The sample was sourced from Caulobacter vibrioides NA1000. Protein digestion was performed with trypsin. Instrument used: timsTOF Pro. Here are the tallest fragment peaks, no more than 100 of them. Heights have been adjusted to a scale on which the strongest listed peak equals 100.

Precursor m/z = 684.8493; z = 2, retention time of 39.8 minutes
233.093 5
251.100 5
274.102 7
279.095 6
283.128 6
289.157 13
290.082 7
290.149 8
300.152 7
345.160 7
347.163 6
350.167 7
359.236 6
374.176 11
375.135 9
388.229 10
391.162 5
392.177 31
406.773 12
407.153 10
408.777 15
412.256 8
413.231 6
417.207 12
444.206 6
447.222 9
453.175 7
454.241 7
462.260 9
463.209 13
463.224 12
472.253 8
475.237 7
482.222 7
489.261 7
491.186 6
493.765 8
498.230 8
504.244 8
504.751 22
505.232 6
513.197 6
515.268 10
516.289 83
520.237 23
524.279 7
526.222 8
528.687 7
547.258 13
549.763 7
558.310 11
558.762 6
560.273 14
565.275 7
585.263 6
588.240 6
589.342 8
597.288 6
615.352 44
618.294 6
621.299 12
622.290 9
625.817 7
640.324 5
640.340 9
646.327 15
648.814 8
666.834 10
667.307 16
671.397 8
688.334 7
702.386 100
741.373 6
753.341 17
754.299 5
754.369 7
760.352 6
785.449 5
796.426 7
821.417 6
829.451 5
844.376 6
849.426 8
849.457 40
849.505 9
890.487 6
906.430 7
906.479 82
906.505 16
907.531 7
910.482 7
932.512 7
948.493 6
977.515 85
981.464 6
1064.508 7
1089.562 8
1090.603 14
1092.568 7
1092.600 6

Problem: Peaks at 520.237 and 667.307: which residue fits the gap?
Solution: It works out to 147.070, which fits phenylalanine (F) (residue mass 147.068).

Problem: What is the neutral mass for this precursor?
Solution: Result 1367.684 Da; calc: (m/z − 1.00728) × 2.

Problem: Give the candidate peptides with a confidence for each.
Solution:
1. YDLAGFSVGAVNR, probability 99%

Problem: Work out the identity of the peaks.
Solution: a(2) = 251.100, b(2) = 279.095, y(2) = 289.157, int DLA = 300.152, b(3)-H2O = 374.176, y(3) = 388.229, b(3) = 392.177, b(4) = 463.224, y(10)++ = 489.261, y(5) = 516.289, b(5) = 520.237, y(6) = 615.352, b(6) = 667.307, y(7) = 702.386, y(8) = 849.457, y(9) = 906.479, y(10) = 977.515, b(10) = 981.464, y(11) = 1090.603